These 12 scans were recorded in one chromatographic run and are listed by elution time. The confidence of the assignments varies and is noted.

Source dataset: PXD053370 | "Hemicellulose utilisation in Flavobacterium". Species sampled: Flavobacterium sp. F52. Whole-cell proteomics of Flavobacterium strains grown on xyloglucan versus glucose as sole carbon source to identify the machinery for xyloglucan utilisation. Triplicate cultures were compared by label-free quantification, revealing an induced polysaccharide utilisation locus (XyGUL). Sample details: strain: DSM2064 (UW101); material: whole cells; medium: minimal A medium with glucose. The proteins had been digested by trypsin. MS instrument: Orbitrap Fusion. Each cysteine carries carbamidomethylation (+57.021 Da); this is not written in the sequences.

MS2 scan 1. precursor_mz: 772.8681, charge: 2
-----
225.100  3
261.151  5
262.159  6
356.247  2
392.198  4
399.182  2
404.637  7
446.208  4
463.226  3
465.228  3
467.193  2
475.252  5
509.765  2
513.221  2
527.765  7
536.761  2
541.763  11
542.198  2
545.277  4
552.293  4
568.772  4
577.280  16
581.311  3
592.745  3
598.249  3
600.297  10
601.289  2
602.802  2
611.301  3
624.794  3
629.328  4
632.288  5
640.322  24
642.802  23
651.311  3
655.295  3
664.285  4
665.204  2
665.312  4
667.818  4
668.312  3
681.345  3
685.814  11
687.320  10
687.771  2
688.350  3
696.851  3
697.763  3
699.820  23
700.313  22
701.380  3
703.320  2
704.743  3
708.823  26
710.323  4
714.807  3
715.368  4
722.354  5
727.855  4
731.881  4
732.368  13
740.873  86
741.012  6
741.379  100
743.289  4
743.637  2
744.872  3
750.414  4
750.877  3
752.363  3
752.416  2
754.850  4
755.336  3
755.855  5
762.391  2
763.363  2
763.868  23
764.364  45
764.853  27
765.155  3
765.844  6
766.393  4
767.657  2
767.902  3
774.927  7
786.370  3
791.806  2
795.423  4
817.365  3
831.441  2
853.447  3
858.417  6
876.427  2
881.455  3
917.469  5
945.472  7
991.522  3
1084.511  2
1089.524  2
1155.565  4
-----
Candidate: RAM(+15.99)VGNNVSHAMNK
Certainty: 90%
Bonds covered: 6 of 13
Order not shown by the fragments: R1-V8
Ions assigned: 261.15 [y2], 392.20 [y3], 446.21 [y4-NH3], 463.23 [y4], 541.76 [b10(2+)], 568.77 [b11-NH3(2+)], 577.28 [b11(2+)], 581.31 [b6-CH4SO], 600.30 [y5], 642.80 [b12(2+)], 685.81 [y13-H2O(2+)], 687.32 [y6], 699.82 [b13(2+)], 740.87 [precursor-CH4SO(2+)], 741.38 [precursor-CH4SO(2+) 13C], 763.87 [precursor-H2O(2+)], 764.36 [precursor-NH3(2+)], 858.42 [b8], 881.46 [b9-CH4SO], 945.47 [b9]

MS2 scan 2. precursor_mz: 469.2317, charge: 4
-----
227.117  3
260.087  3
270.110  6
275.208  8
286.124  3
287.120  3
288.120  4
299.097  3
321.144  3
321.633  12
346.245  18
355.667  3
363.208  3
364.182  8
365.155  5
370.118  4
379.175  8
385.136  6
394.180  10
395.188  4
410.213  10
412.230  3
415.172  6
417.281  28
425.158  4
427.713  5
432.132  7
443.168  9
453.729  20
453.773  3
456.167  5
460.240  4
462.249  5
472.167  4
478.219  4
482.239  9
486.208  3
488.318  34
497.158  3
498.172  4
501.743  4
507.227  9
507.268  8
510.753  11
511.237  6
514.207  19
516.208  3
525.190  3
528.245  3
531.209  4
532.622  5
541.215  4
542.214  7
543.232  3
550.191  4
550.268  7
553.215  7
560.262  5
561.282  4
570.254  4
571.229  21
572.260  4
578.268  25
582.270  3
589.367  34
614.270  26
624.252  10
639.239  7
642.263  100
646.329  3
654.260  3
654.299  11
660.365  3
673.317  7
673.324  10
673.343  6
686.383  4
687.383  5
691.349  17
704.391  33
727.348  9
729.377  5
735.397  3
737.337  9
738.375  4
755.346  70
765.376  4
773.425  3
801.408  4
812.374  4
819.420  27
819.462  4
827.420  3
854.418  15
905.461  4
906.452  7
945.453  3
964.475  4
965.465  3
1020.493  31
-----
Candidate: TM(+15.99)GHAGAIVGGSDDTAAAKK
Certainty: 99%
Bonds covered: 15 of 19
Order not shown by the fragments: T1-H4
Ions assigned: 260.09 [int GSD], 270.11 [int DTA-H2O], 275.21 [y2], 288.12 [int DTA], 321.63 [b7(2+)], 346.25 [y3], 379.18 [b4-CH4SO], 410.21 [y8(2+)], 415.17 [a4], 417.28 [y4], 425.16 [b4-H2O], 427.71 [b9(2+)], 443.17 [b4], 453.73 [y9(2+)], 482.24 [y10(2+)], 486.21 [a5], 488.32 [y5], 501.74 [y11-H2O(2+)], 507.23 [b6-CH4SO], 510.75 [y11(2+)], 514.21 [b5], 528.25 [b12(2+)], 543.23 [a6], 553.22 [b6-H2O], 571.23 [b6], 578.27 [b7-CH4SO], 589.37 [y6], 614.27 [a7], 624.25 [b7-H2O], 642.26 [b7], 686.38 [y7-H2O], 691.35 [b8-CH4SO], 704.39 [y7], 727.35 [a8], 737.34 [b8-H2O], 755.35 [b8], 801.41 [y8-H2O], 819.42 [y8], 854.42 [b9], 906.45 [y9], 945.45 [y10-H2O], 1020.49 [y11]

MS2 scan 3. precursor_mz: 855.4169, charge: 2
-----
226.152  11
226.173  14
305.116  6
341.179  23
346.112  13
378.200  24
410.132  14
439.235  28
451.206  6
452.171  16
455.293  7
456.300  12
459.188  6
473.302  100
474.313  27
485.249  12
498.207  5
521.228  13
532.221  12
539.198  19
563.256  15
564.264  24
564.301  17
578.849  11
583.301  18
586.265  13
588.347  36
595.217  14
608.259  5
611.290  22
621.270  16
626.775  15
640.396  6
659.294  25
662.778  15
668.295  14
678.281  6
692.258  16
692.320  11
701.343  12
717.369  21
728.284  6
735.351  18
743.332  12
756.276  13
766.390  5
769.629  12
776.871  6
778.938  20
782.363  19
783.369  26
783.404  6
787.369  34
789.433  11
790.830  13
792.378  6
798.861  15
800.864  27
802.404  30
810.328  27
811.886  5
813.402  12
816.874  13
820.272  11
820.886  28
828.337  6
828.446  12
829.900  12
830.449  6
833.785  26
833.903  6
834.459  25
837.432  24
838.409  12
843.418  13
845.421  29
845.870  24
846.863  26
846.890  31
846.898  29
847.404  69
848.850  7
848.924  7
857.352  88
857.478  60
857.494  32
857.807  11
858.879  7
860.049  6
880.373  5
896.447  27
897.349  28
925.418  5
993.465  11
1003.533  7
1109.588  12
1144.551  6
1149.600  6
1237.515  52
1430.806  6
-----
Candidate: RYQDDTTIEDPKTK
Certainty: 90%
Bonds covered: 6 of 13
Order not shown by the fragments: R1-D4, E9-D10, P11-T13
Ions assigned: 455.29 [y4-H2O], 473.30 [y4], 563.26 [b4], 659.29 [b11-NH3(2+)], 678.28 [b5], 717.37 [y6], 782.36 [b13(2+)], 830.45 [y7], 846.90 [precursor-NH3(2+)], 880.37 [b7], 993.47 [b8], 1237.52 [b10]

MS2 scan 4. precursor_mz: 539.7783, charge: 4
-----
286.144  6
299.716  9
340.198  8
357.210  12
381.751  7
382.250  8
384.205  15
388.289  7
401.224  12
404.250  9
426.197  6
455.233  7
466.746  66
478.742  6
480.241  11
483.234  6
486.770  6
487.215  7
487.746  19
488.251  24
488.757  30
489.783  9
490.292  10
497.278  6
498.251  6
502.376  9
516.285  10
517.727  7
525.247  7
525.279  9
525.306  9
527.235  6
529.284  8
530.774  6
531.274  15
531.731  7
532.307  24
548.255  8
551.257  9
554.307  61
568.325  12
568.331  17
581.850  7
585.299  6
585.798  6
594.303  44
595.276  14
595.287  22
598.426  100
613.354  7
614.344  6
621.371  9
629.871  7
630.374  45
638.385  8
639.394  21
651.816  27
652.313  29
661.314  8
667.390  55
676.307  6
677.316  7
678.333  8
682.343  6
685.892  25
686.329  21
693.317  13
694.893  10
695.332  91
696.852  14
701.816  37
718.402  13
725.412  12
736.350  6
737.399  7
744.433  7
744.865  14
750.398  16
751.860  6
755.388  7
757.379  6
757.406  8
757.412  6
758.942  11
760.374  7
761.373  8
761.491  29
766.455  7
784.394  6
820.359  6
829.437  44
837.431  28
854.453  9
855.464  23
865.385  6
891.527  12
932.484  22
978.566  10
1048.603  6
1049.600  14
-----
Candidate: VHFLGLVSDGGVHSHTSHLR via the M+1 peak
Certainty: 90%
Bonds covered: 9 of 19
Order not shown by the fragments: V1-F3, L4-G5, G10-V12, H15-R20
Ions assigned: 384.21 [b3], 478.74 [y8-H2O(2+)], 487.75 [y8(2+)], 488.25 [y8(2+) 13C], 554.31 [b5], 585.30 [y11-H2O(2+)], 585.80 [y11-H2O(2+) 13C], 594.30 [y11(2+)], 639.39 [a6], 651.82 [y12(2+)], 652.31 [y12(2+) 13C], 667.39 [b6], 686.33 [y13-H2O(2+)], 695.33 [y13(2+)], 736.35 [y14-NH3(2+)], 744.87 [y14(2+)], 750.40 [y6], 766.46 [b7], 837.43 [y7]
Apparently also in the isolation window: VKEPIASEYPLIKK, charge 3, m/z 538.99; its peaks: 357.21 [b3], 388.29 [y3], 598.43 [y5], 638.39 [b6], 725.41 [b7], 761.49 [y6], 854.45 [b8], 1048.60 [y9]

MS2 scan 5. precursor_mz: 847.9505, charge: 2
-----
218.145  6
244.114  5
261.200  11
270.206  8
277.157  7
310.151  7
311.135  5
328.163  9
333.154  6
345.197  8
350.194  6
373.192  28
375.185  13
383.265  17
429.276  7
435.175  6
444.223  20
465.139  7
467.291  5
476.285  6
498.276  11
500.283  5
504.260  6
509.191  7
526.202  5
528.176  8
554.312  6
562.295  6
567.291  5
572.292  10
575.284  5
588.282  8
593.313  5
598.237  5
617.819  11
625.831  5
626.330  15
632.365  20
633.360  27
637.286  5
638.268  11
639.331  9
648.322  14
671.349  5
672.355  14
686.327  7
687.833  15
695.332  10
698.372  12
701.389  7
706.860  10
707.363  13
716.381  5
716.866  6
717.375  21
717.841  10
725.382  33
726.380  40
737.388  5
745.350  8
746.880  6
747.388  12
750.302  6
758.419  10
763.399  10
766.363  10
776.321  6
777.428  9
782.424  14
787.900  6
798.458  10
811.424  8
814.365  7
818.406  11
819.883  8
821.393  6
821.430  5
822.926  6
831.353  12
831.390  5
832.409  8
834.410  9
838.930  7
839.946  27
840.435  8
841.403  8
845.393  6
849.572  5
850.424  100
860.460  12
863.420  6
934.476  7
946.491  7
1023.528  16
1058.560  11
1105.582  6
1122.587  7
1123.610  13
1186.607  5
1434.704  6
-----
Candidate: unassigned

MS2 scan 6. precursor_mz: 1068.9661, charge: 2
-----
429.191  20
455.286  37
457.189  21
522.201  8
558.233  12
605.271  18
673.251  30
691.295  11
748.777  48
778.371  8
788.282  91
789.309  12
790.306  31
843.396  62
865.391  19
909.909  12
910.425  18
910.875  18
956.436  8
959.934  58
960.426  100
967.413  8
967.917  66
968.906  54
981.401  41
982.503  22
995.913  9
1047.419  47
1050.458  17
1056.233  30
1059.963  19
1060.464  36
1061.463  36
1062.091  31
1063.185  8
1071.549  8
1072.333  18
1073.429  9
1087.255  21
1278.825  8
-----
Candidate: SMTHTDDPYFVMEEHLGK
Certainty: 99%
Bonds covered: 9 of 17
Order not shown by the fragments: S1-M2, T3-H4, P8-V11, M12-H15
Ions assigned: 429.19 [a4], 457.19 [b4], 558.23 [b5], 673.25 [b6], 788.28 [b7], 843.40 [y7], 910.88 [b15(2+)], 959.93 [y16(2+)], 967.41 [b16(2+)], 995.91 [b17(2+)], 1059.96 [precursor-H2O(2+)], 1060.46 [precursor-NH3(2+)], 1071.55 [y9-H2O]

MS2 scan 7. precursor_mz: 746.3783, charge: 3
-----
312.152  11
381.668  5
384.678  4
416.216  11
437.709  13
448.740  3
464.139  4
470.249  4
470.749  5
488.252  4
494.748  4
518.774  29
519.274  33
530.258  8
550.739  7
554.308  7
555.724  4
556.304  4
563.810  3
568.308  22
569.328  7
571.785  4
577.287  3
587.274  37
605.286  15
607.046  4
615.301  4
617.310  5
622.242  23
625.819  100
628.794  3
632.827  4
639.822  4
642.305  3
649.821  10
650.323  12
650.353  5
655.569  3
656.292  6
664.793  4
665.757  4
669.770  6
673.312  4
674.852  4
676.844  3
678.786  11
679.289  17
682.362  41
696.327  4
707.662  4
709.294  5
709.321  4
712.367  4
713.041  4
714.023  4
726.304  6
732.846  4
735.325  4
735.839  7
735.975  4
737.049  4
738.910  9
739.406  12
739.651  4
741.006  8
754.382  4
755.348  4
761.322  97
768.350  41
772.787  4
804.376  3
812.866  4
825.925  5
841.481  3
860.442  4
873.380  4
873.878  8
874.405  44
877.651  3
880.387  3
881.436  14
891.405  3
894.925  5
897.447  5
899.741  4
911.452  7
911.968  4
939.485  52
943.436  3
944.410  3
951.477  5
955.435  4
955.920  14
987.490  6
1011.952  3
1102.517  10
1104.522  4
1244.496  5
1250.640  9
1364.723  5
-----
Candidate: not identified

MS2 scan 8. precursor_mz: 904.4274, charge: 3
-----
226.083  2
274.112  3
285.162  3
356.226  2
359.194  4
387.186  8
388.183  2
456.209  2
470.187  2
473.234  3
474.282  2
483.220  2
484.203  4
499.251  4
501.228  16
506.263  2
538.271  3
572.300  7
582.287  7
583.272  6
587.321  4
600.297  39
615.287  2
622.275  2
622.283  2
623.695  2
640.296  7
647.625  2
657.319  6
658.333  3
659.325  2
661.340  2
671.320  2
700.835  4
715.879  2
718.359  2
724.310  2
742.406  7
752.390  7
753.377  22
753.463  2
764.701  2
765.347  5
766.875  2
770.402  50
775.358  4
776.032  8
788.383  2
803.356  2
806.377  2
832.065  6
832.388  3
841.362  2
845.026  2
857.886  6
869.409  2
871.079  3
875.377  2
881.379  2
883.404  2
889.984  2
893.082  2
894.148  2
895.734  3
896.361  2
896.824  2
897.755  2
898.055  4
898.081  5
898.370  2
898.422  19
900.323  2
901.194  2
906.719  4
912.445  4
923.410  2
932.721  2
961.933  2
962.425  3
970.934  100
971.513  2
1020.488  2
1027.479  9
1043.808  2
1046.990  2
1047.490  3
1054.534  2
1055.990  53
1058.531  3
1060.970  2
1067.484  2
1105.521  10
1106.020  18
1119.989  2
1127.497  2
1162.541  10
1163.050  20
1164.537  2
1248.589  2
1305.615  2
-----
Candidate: not identified
A peptide near this m/z would explain some peaks: TDGLNVGLPEGQMGNSEVGHMNLGAGR, charge 3, m/z 904.09; its peaks: 387.19 [b4], 501.23 [b5], 600.30 [b6], 657.32 [b7], 770.40 [b8], 912.45 [y9]

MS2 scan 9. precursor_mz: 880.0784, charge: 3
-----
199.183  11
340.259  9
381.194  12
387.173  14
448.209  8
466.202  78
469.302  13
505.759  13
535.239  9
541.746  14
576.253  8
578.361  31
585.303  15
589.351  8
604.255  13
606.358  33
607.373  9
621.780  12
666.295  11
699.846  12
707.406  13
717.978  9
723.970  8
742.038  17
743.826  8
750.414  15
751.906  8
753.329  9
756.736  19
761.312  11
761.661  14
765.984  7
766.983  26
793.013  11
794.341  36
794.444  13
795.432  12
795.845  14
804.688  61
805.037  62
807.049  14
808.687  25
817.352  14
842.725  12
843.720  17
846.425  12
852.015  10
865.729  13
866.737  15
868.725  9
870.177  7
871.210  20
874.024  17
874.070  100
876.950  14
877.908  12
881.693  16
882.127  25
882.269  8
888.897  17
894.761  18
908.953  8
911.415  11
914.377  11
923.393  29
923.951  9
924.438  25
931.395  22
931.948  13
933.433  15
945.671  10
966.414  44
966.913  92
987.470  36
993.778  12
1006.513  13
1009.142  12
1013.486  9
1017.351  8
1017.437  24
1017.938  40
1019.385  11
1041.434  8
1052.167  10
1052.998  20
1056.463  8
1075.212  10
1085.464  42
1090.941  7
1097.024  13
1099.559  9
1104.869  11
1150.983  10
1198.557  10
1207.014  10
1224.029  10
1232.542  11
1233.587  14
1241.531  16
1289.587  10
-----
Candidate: LILEHTSPDYIDYFHQMSASDR
Certainty: 99%
Bonds covered: 15 of 21
Order not shown by the fragments: P8-D9, I11-D12, Y13-F14, A19-D21
Ions assigned: 199.18 [a2], 340.26 [b3], 448.21 [y4], 466.20 [y8(2+)], 469.30 [b4], 535.24 [y5], 576.25 [int YFHQ], 578.36 [a5], 585.30 [b10(2+)], 604.26 [int PDYID], 606.36 [b5], 666.30 [y6], 707.41 [b6], 794.34 [y7], 794.44 [b7], 804.69 [y20(3+)], 874.07 [precursor-H2O(3+)], 914.38 [y8-NH3], 931.40 [y8], 966.41 [y16(2+)], 966.91 [y16(2+) 13C], 1006.51 [b9], 1085.46 [y18(2+)], 1224.03 [b21-NH3(2+)], 1232.54 [b21(2+)], 1241.53 [y10]

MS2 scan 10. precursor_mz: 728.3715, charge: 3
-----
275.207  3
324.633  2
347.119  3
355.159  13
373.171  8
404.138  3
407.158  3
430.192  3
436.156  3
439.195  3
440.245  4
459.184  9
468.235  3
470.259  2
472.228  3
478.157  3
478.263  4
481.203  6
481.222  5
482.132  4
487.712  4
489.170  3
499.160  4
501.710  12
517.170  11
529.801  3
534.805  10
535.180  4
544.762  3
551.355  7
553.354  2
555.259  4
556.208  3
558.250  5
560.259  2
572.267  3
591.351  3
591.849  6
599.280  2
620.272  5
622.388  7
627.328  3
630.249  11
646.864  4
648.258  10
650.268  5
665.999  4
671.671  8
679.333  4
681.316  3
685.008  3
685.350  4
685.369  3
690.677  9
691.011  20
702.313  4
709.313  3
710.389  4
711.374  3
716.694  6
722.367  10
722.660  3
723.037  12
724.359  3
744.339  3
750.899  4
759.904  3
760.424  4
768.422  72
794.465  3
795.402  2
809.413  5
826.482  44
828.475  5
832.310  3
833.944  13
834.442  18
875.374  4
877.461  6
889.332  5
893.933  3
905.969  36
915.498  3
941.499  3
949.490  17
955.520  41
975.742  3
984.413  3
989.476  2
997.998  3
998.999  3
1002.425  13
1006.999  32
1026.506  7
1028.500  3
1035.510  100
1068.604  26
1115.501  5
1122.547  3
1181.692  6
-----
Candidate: no reliable match

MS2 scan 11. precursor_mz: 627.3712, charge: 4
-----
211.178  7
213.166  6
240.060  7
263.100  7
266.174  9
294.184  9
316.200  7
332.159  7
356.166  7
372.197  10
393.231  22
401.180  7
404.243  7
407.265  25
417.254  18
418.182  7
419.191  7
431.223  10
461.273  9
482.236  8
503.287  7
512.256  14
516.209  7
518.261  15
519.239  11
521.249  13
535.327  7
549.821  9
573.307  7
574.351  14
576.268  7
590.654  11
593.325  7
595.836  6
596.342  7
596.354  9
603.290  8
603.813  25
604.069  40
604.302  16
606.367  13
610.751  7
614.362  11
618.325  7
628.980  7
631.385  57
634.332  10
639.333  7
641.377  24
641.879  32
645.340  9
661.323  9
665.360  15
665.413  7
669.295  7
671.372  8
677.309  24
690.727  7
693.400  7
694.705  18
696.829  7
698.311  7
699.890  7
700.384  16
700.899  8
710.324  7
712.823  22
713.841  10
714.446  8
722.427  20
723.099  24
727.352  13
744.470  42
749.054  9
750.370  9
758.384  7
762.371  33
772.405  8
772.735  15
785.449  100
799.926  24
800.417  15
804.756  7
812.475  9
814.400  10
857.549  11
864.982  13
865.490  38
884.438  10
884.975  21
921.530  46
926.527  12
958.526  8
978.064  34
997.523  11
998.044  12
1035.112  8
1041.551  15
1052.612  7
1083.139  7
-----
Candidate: VLEPLIIFIRDEIAVPNIGEKK
Certainty: 90%
Bonds covered: 8 of 21
Order not shown by the fragments: V1-E3, P4-L5, F8-V15, P16-N17, E20-K22
Ions assigned: 393.23 [y7(2+)], 401.18 [int RDE], 404.24 [y3], 461.27 [y4], 574.35 [y5], 665.41 [b6], 671.37 [y6-NH3], 722.43 [y19(3+)], 785.45 [y7], 864.98 [y15(2+)], 921.53 [y16(2+)], 978.06 [y17(2+)], 1083.14 [y19(2+)]

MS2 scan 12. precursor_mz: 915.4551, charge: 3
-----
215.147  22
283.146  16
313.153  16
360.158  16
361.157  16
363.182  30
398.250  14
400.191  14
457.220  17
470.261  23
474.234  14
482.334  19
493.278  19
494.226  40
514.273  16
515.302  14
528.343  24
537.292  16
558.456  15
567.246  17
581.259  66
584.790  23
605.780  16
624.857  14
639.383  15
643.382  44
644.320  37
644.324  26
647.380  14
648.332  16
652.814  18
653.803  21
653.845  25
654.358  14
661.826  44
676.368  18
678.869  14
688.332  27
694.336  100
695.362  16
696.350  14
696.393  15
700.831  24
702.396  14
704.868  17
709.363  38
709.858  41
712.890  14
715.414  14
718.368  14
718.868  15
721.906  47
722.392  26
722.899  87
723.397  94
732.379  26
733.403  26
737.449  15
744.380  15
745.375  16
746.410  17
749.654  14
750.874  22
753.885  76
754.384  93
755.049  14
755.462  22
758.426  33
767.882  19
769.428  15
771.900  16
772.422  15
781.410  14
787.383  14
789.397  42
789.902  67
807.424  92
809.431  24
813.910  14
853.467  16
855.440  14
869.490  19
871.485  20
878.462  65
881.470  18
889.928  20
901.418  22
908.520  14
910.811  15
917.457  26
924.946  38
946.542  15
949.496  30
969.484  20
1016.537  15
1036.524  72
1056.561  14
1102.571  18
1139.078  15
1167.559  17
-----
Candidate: LITSLNLDYSDSIAAMSAAILSMSEK
Certainty: 90%
Bonds covered: 11 of 25
Order not shown by the fragments: L1-L5, N6-L7, D8-A15, S24-K26
Ions assigned: 363.18 [y3], 494.23 [y4], 528.34 [b5], 581.26 [y5], 694.34 [y6], 737.45 [b7-H2O], 755.46 [b7], 807.42 [y7], 853.47 [b8-NH3], 878.46 [y8], 949.50 [y9], 1016.54 [b9-NH3], 1036.52 [y10], 1102.57 [b10-H2O], 1167.56 [y11]